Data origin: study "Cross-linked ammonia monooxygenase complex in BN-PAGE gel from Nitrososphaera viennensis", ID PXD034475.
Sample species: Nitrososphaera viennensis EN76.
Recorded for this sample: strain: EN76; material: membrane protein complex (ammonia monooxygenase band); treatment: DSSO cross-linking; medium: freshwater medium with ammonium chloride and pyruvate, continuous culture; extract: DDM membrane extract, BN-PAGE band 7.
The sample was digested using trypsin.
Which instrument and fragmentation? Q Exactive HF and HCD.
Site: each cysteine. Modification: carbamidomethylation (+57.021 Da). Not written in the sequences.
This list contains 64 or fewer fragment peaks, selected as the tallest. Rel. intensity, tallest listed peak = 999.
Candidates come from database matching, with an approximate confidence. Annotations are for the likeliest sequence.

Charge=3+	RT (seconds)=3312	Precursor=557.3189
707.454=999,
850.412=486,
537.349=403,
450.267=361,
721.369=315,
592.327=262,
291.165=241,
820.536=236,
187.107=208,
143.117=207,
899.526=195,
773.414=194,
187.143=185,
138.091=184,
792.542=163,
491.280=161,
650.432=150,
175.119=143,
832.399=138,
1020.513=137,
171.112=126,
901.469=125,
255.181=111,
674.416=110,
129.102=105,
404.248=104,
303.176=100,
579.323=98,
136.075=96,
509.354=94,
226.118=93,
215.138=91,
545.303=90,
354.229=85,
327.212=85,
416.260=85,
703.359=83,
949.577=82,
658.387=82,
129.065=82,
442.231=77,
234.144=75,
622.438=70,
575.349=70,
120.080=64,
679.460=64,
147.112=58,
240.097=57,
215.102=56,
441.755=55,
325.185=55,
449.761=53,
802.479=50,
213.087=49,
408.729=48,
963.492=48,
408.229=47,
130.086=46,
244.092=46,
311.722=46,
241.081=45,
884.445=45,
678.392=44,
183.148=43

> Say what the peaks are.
[(707.454, "b7"), (850.412, "y8"), (537.349, "b5"), (721.369, "y7"), (592.327, "y6"), (291.165, "y3"), (820.536, "b8"), (143.117, "a2"), (792.542, "a8"), (491.280, "y5"), (650.432, "b6"), (832.399, "y8-H2O"), (1020.513, "y10"), (171.112, "b2"), (129.102, "y1-H2O"), (404.248, "y4"), (509.354, "a5"), (354.229, "b7(2+)"), (327.212, "b3"), (703.359, "y7-H2O"), (949.577, "b9"), (234.144, "y2"), (622.438, "a6"), (679.460, "a7"), (147.112, "y1"), (963.492, "y9"), (130.086, "y1-NH3")]

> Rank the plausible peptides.
AVRPIIGIEETSLGSK (confident)

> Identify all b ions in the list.
b2, b3, b5, b6, b7, b8 and b9.